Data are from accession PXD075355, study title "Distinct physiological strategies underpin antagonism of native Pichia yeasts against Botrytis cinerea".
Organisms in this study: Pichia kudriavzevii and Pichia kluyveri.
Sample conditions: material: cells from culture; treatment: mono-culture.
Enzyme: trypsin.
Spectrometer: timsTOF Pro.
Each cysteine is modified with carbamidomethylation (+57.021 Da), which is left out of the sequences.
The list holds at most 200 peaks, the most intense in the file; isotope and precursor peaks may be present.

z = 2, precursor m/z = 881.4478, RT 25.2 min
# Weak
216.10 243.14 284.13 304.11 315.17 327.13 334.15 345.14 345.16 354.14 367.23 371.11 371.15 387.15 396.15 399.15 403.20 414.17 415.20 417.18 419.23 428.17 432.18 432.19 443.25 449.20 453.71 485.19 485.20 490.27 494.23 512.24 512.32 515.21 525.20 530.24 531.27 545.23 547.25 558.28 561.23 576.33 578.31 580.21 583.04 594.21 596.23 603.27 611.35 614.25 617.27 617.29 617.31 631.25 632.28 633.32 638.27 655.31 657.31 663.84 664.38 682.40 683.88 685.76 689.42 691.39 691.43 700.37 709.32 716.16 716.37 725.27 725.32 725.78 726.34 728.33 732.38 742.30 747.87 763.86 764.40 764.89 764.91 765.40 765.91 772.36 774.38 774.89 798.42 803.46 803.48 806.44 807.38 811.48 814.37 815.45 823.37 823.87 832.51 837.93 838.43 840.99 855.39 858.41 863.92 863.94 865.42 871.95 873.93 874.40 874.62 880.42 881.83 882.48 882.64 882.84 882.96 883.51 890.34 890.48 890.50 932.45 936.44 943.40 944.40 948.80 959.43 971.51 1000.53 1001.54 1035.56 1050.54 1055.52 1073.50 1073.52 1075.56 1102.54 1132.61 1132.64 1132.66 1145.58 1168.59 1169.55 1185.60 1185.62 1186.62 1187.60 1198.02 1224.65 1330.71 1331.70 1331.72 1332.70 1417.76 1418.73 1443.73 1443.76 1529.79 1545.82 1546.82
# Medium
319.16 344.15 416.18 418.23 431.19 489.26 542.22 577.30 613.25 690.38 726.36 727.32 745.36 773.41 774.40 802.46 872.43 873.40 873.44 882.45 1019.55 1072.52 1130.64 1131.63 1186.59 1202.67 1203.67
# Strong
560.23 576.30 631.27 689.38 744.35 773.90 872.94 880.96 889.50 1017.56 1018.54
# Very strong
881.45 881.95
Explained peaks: 319.16 is y3+ +GDK, 418.23 is y4+ +V, 489.26 is y5+ +A, 576.30 is y6+ +S, 689.38 is y7+ +I, 802.46 is y8+ +I, 889.50 is y9+ +S, 1018.54 is y10+ +Q(deam), 1131.63 is y11+ +I, 1202.67 is y12+ +A, 1331.70 is y13+ +E, 1418.73 is y14+ +S, 773.90 is y15++ +Q, 837.93 is y16++ +Q, 216.10 is b2+ +SQ, 344.15 is b3+ +Q, 431.19 is b4+ +S, 560.23 is b5+ +E, 631.27 is b6+ +A, 744.35 is b7+ +I, 873.40 is b8+ +Q(deam), 1073.50 is b10+ +SI, 1186.59 is b11+ +I, 1443.73 is b14+ +SAV, 558.28 is y6-H2O+, 1000.53 is y10-H2O+, 1185.62 is y12-NH3+, 1529.79 is y15-NH3+, 764.89 is y15-H2O++, 327.13 is b3-NH3+, 414.17 is b4-NH3+, 542.22 is b5-H2O+, 613.25 is b6-H2O+, 614.25 is b6-NH3+, 726.34 is b7-H2O+, 727.32 is b7-NH3+, 855.39 is b8-H2O+, 943.40 is b9-NH3+, 1055.52 is b10-H2O+, 1168.59 is b11-H2O+, 1169.55 is b11-NH3+, 403.20 is a4+, 603.27 is a6+, 872.43 is precursor-H2O++, 872.94 is precursor-NH3++, 881.45 is precursor++, 345.14 is internal QSE, 345.16 is b3+ iso1, 432.19 is b4+ iso1, 561.23 is b5+ iso1, 577.30 is y6+ iso1, 632.28 is b6+ iso1, 690.38 is y7+ iso1, 691.39 is y7+ iso2, 728.33 is b7-NH3+ iso1, 745.36 is b7+ iso1, 774.40 is y15++ iso1, 838.43 is y16++ iso1, 873.44 is precursor-NH3++ iso1, 874.40 is b8+ iso1, 881.95 is precursor++ iso1, 882.45 is precursor++ iso2, 890.50 is y9+ iso1, 944.40 is b9-NH3+ iso1, 1001.54 is y10-H2O+ iso1, 1019.55 is y10+ iso1, 1132.64 is y11+ iso1, 1186.62 is y12-NH3+ iso1, 1187.60 is b11+ iso1, 1203.67 is y12+ iso1, 1332.70 is y13+ iso1
ID: SQQSEAIQ(deam)SIISAVGDK (very high, 99%)
Modifications: deamidation on Q8
Intensity explained: 71%
Bonds covered: 14 of 16
Residues the ladder does not order: G15-K17